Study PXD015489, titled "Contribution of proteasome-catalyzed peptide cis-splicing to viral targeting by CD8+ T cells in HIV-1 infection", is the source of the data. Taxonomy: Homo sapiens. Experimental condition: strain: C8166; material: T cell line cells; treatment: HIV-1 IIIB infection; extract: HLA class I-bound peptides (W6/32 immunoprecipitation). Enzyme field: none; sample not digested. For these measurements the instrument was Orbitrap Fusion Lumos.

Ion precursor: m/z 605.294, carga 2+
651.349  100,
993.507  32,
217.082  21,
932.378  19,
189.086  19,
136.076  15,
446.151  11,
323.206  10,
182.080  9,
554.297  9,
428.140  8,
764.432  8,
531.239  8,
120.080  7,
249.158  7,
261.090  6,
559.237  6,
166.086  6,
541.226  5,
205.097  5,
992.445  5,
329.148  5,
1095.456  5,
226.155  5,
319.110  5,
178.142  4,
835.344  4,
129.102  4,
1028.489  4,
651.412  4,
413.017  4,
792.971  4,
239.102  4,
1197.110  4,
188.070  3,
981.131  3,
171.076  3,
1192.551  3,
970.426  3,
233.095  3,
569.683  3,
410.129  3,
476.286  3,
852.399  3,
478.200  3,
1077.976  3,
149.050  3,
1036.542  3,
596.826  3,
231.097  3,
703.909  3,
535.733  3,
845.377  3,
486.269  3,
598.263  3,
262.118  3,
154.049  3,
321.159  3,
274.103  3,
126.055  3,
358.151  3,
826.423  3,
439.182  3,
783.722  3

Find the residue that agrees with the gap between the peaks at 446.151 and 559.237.
Between the peaks lies a gap of 113.086, matching leucine or isoleucine (L/I), for which the residue mass is 113.084.

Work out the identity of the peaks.
166.086 = y1 +F, 329.148 = y2 +Y, 554.297 = y4 +PK, 651.349 = y5 +P, 764.432 = y6 +I, 993.507 = y9 +GGD, 217.082 = b2 +SE, 274.103 = b3 +G, 446.151 = b5 +GD, 559.237 = b6 +I, 428.140 = b5-H2O, 541.226 = b6-H2O, 189.086 = a2, 531.239 = a6, 226.155 = internal PK, 323.206 = internal PPK, 486.269 = internal PPKY, 120.080 = F immonium, 136.076 = Y immonium

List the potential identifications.
SEGGDIPPKYF
Estimated probability: 99%
Lower-ranked matches: none found

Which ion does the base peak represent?
The ion y5 gives the peak at m/z 651.349; it corresponds to the last 5 residues (PPKYF), charge 1+.

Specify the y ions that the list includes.
y1, y2, y4, y5, y6 and y9.

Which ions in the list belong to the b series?
b2, b3, b5 and b6.

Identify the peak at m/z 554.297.
Ion: y4. m/z: 554.297. Corresponds to the last 4 residues (PKYF), charge 1+.